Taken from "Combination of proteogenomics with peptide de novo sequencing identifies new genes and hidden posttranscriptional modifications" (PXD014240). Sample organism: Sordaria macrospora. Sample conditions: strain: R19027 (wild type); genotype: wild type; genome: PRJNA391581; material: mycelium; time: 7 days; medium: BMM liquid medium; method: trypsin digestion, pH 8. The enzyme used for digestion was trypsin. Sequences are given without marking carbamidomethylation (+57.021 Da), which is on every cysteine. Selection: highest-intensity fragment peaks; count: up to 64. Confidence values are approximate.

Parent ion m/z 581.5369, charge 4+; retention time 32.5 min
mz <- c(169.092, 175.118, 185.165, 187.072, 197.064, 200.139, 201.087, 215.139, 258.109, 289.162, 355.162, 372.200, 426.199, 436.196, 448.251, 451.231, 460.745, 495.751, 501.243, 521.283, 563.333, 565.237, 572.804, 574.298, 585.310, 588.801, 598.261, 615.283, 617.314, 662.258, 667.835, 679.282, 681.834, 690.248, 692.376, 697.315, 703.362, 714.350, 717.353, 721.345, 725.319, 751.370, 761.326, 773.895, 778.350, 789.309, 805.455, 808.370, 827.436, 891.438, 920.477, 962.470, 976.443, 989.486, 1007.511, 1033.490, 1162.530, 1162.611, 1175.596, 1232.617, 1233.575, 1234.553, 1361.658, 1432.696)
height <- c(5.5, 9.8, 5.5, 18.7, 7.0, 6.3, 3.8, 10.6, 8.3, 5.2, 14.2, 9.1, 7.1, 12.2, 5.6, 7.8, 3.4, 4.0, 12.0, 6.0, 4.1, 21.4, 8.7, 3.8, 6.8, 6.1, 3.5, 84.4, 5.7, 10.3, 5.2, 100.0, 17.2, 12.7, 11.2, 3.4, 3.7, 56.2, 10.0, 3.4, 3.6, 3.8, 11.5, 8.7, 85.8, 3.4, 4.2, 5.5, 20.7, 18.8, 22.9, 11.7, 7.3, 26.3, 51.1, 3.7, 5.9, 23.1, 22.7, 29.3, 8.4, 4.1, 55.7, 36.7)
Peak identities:
- 679.282: y5
- 778.350: y6
- 615.283: y5-CH4SO
- 714.350: y6-CH4SO
- 1361.658: b14
- 1007.511: b10
- 1432.696: b15
- 1232.617: b13
- 989.486: b10-H2O
- 920.477: b9
- 1175.596: b12
- 565.237: y4
- 827.436: y7-CH4SO
- 891.438: y7
- 187.072: int GE
- 355.162: int PAGE
- 436.196: y3
- 501.243: y4-CH4SO
- 962.470: y8
- 761.326: y6-NH3
- 662.258: y5-NH3
- 175.118: y1
- 372.200: y3-CH4SO
- 258.109: int AGE
- 426.199: int PAGEA
- 200.139: b2
- 521.283: b5
- 289.162: y2
- 201.087: int EA
- 460.745: b9^2
Peptide candidates: {"KAPSHWGGVSPAGEALVNEM[Oxidation]NR": "confident, 99%"}
Mods: oxidation on M20 | Calculated monoisotopic mass: 2322.1175 Da | Error: +0.4 ppm | Explained intensity: 77% | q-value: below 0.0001 | Protein match: Dipeptidase (SMACR_06589, A0A8S8ZTT7) | Location: 284-305 | Species: Sordaria macrospora